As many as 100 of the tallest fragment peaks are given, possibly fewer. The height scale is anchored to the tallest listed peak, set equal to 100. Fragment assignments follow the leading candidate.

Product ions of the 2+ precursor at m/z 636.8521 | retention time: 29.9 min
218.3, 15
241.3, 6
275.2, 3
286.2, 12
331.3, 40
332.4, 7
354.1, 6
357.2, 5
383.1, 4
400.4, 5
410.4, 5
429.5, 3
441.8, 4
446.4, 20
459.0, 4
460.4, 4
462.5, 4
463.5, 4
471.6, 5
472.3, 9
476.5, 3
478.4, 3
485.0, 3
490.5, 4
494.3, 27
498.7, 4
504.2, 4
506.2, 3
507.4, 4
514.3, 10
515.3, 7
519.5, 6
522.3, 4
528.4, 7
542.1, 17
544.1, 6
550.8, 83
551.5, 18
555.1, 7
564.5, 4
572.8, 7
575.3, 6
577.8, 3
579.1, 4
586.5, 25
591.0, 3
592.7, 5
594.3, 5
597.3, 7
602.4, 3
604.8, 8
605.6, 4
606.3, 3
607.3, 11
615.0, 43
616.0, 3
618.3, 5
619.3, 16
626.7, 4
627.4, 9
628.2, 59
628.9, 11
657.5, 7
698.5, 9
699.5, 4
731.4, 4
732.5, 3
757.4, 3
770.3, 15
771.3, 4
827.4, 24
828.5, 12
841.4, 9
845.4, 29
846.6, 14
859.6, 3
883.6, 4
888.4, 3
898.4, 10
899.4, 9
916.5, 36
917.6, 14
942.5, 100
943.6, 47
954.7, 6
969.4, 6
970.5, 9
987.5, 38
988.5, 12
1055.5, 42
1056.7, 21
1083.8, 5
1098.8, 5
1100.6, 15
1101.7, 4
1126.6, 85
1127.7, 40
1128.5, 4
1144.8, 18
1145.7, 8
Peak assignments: 218.3 -> y(2), 331.3 -> y(3), 446.4 -> y(4), 575.3 -> y(5), 731.4 -> y(6), 845.4 -> y(7), 916.5 -> y(8), 987.5 -> y(9), 494.3 -> y(9)^2, 1100.6 -> y(10), 550.8 -> y(10)^2, 586.5 -> y(11)^2, 286.2 -> b(3), 357.2 -> b(4), 698.5 -> b(7), 827.4 -> b(8), 942.5 -> b(9), 1055.5 -> b(10), 1126.6 -> b(11), 898.4 -> y(8)-H2O, 970.5 -> y(9)-NH3, 628.2 -> p-H2O^2, 699.5 -> b(7) M+1, 846.6 -> y(7) M+1, 917.6 -> y(8) M+1, 943.6 -> b(9) M+1, 988.5 -> y(9) M+1, 1056.7 -> b(10) M+1, 1101.7 -> y(10) M+1, 1127.7 -> b(11) M+1
Peptide: TALAANREDLAK
Probability: 99%
Close rivals: -
Formula: C53H93N17O19
Calculated mass: 1271.6834 Da
Matched intensity: 65%
Backbone bonds with an ion: 11 of 11
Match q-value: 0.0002
Order taken from the database: none

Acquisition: Biological source: Acidithiobacillus caldus. Reference proteome of the acidophilic sulfur-oxidising bacterium Acidithiobacillus caldus grown axenically in continuous culture, part of a biomining project studying planktonic and biofilm cells of single and mixed acidophile cultures on chalcopyrite. The sample: strain: DSM 8584; genome: GCF_000175575.2; setting: axenic continuous culture, 38 °C; medium: Mackintosh basal salt medium with 5 mM potassium tetrathionate, pH 2.0. Proteins were cut into peptides with trypsin. The instrument in this experiment was LTQ Orbitrap Elite; ions were fragmented by CID. MS2 resolution: low (0.5 m/z tolerance).